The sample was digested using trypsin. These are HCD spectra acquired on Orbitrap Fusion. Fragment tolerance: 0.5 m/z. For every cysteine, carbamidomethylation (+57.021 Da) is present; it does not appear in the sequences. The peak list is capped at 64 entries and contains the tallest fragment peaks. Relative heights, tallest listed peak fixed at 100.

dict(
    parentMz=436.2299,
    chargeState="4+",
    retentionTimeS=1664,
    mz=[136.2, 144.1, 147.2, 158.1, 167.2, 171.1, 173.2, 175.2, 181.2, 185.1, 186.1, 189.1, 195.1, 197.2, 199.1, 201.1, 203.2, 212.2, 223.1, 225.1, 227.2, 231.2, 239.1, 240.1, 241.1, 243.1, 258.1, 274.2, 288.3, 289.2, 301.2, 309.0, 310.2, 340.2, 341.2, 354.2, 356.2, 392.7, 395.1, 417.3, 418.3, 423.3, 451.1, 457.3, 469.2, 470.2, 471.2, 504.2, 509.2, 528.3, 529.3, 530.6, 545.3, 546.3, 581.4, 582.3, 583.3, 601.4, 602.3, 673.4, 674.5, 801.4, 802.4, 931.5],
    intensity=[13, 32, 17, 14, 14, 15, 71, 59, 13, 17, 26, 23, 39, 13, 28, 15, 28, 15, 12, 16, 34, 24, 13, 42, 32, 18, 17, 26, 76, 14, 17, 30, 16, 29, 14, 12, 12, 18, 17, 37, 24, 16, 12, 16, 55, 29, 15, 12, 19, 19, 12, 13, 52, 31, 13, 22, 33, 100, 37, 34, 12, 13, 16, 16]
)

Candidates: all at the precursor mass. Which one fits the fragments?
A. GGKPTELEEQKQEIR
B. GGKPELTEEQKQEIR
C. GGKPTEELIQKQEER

GGKPELTEEQKQEIR, candidate B.

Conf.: secure, 99%
Peak annotations:
158.1 y1-NH3
175.2 y1
243.1 b3
288.3 y2
340.2 b4
417.3 y3
469.2 b5
528.3 y4-NH3
530.6 y8++
545.3 y4
582.3 b6
673.4 y5
674.5 y5 iso1
801.4 y6